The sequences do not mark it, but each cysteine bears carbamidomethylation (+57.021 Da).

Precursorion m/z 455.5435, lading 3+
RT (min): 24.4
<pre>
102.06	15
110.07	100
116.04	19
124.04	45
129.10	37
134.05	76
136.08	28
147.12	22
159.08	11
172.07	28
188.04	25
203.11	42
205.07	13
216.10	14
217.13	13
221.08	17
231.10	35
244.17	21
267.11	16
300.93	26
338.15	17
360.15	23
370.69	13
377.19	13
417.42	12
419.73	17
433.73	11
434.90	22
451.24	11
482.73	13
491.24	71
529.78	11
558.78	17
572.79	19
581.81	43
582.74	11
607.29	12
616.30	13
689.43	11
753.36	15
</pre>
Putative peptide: GNVAHHHIDYSD
Confidence: 0.99
Modifications: none
Molecular formula: C58H81N19O20
Mass error: +13.3 ppm
Explained intensity: 42%
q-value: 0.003
From protein: DsbA family protein (RAK27_08750, A0AAW9JT19)
Protein positions: 76-87
Taxon: Carnobacterium maltaromaticum
Observed mass: 1363.609 Da
Specificity: one end was not made by the enzyme
Fragment annotation: 110.07 -> immonium H, 116.04 -> y1-H2O, 134.05 -> y1, 136.08 -> immonium Y, 172.07 -> b2, 221.08 -> y2, 377.19 -> b7^2+, 433.73 -> b8^2+, 482.73 -> b9-NH3^2+, 491.24 -> b9^2+, 607.29 -> b11-H2O^2+, 616.30 -> b6, 753.36 -> b7

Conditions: Sample details: material: bacterial cells; medium: meat simulation medium; time: exponential growth phase. Digestion of the proteins employed trypsin. Which instrument and fragmentation? Q Exactive HF-X and HCD.